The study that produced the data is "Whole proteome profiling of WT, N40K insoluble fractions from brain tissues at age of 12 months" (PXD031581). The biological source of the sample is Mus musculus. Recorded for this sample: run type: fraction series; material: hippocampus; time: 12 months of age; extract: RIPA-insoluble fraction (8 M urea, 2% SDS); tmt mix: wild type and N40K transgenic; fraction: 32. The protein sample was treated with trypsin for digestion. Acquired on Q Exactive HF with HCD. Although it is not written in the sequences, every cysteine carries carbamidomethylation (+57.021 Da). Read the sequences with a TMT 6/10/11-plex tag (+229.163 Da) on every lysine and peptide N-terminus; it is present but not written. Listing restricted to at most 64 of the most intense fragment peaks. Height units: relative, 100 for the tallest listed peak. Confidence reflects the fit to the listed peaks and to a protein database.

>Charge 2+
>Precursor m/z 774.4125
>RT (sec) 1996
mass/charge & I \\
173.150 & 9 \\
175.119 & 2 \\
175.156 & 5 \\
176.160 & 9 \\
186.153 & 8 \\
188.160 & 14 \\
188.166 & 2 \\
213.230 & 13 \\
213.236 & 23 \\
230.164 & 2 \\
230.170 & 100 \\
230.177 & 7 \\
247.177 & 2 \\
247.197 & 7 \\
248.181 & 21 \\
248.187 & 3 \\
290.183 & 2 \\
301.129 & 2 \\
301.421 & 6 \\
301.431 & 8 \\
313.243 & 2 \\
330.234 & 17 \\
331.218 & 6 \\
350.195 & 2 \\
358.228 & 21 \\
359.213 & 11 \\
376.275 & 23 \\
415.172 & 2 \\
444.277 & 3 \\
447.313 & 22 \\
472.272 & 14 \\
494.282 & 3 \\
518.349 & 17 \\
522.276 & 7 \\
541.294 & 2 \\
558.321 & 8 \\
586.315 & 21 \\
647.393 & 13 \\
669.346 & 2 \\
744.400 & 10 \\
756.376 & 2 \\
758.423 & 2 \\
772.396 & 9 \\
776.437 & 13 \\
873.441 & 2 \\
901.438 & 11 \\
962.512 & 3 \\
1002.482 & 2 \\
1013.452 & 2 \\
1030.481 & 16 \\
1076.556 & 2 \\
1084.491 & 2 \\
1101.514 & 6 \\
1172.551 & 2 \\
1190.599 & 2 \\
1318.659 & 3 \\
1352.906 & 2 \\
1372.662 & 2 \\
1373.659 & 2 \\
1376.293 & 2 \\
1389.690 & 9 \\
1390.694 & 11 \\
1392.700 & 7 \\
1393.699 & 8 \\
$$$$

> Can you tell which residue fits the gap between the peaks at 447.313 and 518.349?
Difference 71.036, in line with alanine (A) (residue mass 71.037).

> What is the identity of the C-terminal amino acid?
K, lysine.

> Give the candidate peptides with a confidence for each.
QNNWEEAAK
Match confidence: 99%

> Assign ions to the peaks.
376.275 y1; 447.313 y2; 518.349 y3; 647.393 y4; 776.437 y5; 962.512 y6; 1076.556 y7; 1190.599 y8; 358.228 b1; 472.272 b2; 586.315 b3; 772.396 b4; 901.438 b5; 1030.481 b6; 1101.514 b7; 1172.551 b8; 758.423 y5-H2O; 1013.452 b6-NH3; 1084.491 b7-NH3; 330.234 a1; 444.277 a2; 558.321 a3; 744.400 a4; 873.441 a5; 1002.482 a6; 301.129 internal-NW; 415.172 internal-NNW; 230.170 cleaved tag

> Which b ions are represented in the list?
b1, b2, b3, b4, b5, b6, b7 and b8.

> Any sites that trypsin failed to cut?
None were missed.

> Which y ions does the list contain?
y1, y2, y3, y4, y5, y6, y7 and y8.

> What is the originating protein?
Krev interaction trapped protein 1 (Krit1, Q6S5J6), residues 401 to 409.